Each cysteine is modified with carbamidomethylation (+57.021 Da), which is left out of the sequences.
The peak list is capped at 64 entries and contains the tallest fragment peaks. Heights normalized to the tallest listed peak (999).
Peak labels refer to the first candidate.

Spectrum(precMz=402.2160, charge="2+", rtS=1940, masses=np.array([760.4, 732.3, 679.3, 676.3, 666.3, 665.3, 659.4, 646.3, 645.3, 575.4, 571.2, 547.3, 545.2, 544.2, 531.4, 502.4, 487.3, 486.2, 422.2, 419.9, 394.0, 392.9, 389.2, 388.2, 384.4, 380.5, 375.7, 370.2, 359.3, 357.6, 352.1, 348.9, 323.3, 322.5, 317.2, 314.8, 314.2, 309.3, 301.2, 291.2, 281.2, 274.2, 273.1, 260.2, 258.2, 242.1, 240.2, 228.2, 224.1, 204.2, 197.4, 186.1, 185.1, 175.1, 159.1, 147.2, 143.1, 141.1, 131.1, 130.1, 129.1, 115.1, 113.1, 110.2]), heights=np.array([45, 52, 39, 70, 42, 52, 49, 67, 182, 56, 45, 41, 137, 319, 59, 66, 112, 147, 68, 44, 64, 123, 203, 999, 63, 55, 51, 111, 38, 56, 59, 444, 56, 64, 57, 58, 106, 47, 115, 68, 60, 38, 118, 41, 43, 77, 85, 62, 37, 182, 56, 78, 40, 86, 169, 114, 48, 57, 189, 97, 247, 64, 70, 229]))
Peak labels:
147.2,y1+ +K
204.2,y2+ +G
291.2,y3+ +S
388.2,y4+ +P
487.3,y5+ +V
544.2,y6+ +G
645.3,y7+ +T
732.3,y8+ +S
159.1,b2+ +AS
260.2,b3+ +T
317.2,b4+ +G
129.1,y1-H2O+
370.2,y4-H2O+
314.2,y7-H2O++
141.1,b2-H2O+
242.1,b3-H2O+
131.1,a2+
273.1,y3-H2O+ or y6++
389.2,y4+ iso1
545.2,y6+ iso1
646.3,y7+ iso1
Sequences that fit:
- ASTGVPSGK	99%
Monoisotopic mass: 802.4185 Da; Error: -1.3 ppm; Matched intensity: 53%; Cleavages seen: 8 of 8; Neutral mass: 802.417 Da; Stretches of unproven order: none

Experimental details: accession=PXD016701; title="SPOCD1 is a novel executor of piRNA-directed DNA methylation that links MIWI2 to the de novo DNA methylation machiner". The sample originates from Mus musculus. Proteins were subjected to digestion with trypsin. The fragmentation method was HCD, and the measurements were made on Orbitrap Fusion Lumos. Fragment masses are of low resolution, good to about 0.5 m/z.